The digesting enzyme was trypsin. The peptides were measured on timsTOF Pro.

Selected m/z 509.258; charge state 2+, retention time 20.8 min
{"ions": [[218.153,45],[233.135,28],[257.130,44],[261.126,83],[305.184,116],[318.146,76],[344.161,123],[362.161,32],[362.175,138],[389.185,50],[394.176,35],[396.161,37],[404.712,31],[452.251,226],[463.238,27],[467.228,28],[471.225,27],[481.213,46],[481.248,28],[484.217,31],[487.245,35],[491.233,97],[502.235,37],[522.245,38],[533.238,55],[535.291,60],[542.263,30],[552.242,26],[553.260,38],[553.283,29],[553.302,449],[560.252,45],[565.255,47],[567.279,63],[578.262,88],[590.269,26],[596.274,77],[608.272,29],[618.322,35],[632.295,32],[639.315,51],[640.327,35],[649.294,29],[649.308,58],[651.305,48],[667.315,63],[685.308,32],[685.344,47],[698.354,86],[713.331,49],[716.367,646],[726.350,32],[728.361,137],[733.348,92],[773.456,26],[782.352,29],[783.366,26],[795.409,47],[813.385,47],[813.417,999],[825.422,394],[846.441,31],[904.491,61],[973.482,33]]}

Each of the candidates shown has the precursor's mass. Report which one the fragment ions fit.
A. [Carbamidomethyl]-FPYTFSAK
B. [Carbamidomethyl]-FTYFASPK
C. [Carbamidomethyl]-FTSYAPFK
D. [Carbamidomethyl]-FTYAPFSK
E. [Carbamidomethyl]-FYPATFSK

The answer is [Carbamidomethyl]-FPYTFSAK, option A.

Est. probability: 85%
Fragment annotation: 218.153 is y2 | 261.126 is internal PY | 305.184 is y3 | 344.161 is internal PYT-H2O | 362.175 is internal PYT | 452.251 is y4 | 535.291 is y5-H2O | 553.302 is y5 | 596.274 is internal PYTFS | 667.315 is internal PYTFSA | 698.354 is y6-H2O | 713.331 is b5 | 716.367 is y6 | 782.352 is b6-H2O | 795.409 is y7-H2O | 813.417 is y7